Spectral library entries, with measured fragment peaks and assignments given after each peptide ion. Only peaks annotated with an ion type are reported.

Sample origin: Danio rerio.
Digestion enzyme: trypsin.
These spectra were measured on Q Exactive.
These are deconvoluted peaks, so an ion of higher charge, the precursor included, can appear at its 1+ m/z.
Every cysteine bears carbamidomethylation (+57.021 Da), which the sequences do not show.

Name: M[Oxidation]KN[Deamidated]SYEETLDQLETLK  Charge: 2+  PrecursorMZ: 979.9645
101.071 6.57 immonium Q
129.102 66.75 y(1)-H2O
130.086 11.25 y(1)-NH3
136.076 20.17 immonium Y
147.112 25.51 y(1)
212.139 32.42 b(2)-CH4SO
260.197 8.80 y(2)
276.137 39.28 b(2)
361.245 13.84 y(3)
391.163 12.85 b(3)
490.287 7.98 y(4)
731.425 12.24 y(6)
846.446 12.15 y(7)
970.961 10.35 parent-H2O++
1060.570 8.95 y(9)
1318.655 8.31 y(11)
1568.780 11.68 y(13)
1666.767 6.96 y(14)-NH3
1683.785 39.65 y(14)
1958.910 100.00 parent
Conf.: 99%